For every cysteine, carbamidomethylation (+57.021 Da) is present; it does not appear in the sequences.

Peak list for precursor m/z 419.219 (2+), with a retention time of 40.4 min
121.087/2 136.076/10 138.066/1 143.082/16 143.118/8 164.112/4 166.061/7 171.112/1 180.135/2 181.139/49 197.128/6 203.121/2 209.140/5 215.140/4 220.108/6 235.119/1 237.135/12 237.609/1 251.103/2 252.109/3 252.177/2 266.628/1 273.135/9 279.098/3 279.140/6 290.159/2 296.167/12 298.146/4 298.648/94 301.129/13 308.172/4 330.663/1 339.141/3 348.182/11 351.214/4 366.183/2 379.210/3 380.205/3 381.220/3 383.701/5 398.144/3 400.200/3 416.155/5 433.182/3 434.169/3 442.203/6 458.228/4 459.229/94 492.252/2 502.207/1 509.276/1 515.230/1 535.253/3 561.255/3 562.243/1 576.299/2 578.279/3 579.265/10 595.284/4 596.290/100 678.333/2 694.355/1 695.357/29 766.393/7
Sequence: AAVHYDR[Label:13C(6)], probability 99%
Modifications: a heavy SILAC label on R7; Intensity explained: 86%; Protein: THO complex subunit 4 (ALYREF, Q86V81); Taxon: Homo sapiens; Measured neutral mass: 836.423 Da; Residues the ladder does not order: none
Peaks accounted for: 181.139 y1 | 296.167 y2 | 459.229 y3 | 596.290 y4 | 298.648 y4++ | 695.357 y5 | 348.182 y5++ | 766.393 y6 | 383.701 y6++ | 143.082 b2 | 379.210 b4 | 164.112 y1-NH3 | 279.140 y2-NH3 | 442.203 y3-NH3 | 578.279 y4-H2O | 579.265 y4-NH3 | 678.333 y5-NH3 | 351.214 a4 | 143.118 internal AV-CO | 171.112 internal AV | 209.140 internal VH-CO | 237.135 internal VH | 251.103 internal YD-CO | 273.135 internal HY-CO | 279.098 internal YD | 301.129 internal HY | 308.172 internal AVH | 400.200 internal VHY | 416.155 internal HYD | 136.076 imm. Y

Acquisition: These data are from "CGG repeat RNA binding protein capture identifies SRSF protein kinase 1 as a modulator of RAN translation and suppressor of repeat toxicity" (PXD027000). Species of origin: Homo sapiens. Conditions of this sample: strain: HEK293T; material: cells; extract: FLAG pull-down of PP7-tagged RNA. Digestion protease: trypsin. For these measurements the instrument was Orbitrap Fusion and fragmentation was done by HCD.